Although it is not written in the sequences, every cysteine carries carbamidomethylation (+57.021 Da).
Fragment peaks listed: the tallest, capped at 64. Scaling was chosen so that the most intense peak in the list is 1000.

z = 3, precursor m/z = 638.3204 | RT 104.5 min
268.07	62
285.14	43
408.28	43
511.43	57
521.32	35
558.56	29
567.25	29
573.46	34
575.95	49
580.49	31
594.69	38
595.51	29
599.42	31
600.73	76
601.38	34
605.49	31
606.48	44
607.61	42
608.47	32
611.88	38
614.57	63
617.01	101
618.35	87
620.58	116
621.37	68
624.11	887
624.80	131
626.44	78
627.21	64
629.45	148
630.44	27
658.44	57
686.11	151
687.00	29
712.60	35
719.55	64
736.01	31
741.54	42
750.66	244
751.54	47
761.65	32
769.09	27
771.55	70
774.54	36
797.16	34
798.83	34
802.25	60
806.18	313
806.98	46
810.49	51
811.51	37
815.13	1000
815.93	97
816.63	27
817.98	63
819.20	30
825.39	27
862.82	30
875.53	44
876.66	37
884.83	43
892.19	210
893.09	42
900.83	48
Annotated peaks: y3 = 408.28 | y4 = 521.32 | y5 = 658.44 | y6 = 771.55 | y11²⁺ = 686.11 | y12²⁺ = 750.66 | y13²⁺ = 815.13 | y13-H2O²⁺ = 806.18
Putative IDs:
1) LK[Carbamyl]EEGYESYLHLFNK	possible
2) [Carbamyl]-LKEEGYESYLHLFNK	unlikely
The fragments leave the site open.
Protein match: Peptide methionine sulfoxide reductase MsrB (msrB, P54155)
Location: 129-143
Taxon: Bacillus subtilis
Precursor neutral mass: 1911.939 Da

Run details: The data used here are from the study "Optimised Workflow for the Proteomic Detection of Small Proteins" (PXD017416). Species: Bacillus subtilis subsp. subtilis str. 168. Cells sonicated; optional small-protein enrichment on 8.5 nm pore styrene-divinylbenzene resin; TCEP/iodoacetamide; digestion with trypsin, Lys-C or Arg-C (RapiGest in main experiment); C18 tips; nanoLC C18 20 cm; top20 CID on Orbitrap Elite or top10 HCD on Q Exactive. Recorded for this sample: strain: 168 trp+; material: cells; extract: Lys-C digest; method: LTQ Orbitrap Elite, CID. Digestion of the proteins employed trypsin. Fragmentation method: CID. Low-resolution MS/MS; allow 0.5 m/z on fragment masses.